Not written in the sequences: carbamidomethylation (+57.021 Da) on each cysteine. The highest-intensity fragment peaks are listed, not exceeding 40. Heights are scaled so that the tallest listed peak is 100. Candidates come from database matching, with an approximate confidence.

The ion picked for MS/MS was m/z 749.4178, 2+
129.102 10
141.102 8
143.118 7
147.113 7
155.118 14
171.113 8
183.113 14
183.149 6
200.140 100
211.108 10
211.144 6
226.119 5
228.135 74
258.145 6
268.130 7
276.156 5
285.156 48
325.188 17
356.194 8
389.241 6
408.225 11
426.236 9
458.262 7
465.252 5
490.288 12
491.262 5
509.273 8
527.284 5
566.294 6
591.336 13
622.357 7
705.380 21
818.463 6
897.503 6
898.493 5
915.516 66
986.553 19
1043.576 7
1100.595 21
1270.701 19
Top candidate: NIGLNAPINTTLEK [99%]
Elemental formula: C65H112N18O22
Precursor mass error: +0.8 ppm
Explained intensity: 87%
Protein match: Ribonuclease H1 N-terminal domain-containing protein (HMPREF0397_0074, D5RA39)
Species: Fusobacterium nucleatum
Observed mass: 1496.821 Da
Order not shown by the fragments: N1-I2
Peak labels: y1-H2O 129.10, int. IG-CO 143.12, y1 147.11, int. IG 171.11, int. PI-CO 183.15, a2 200.14, b2-NH3 211.11, int. PI 211.14, b2 228.14, y2-H2O 258.15, b3-NH3 268.13, y2 276.16, b3 285.16, int. PIN 325.19, int. GLNA 356.19, y3 389.24, int. PINT 426.24, y8²⁺ 458.26, y4 490.29, int. PINTT 527.28, b6-NH3 566.29, y5 591.34, y6 705.38, y7 818.46, y8-H2O 897.50, y8-NH3 898.49, y8 915.52, y9 986.55, y10 1100.60, y12 1270.70

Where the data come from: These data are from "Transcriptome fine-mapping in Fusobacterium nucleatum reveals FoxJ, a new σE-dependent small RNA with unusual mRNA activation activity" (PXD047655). The biological material was derived from Fusobacterium nucleatum subsp. nucleatum ATCC 23726. Conditions of this sample: strain: ATCC 23726; material: cells; genome: NZ_CP028109.1. The digesting enzyme was trypsin. Data were collected with HCD fragmentation on Orbitrap Fusion.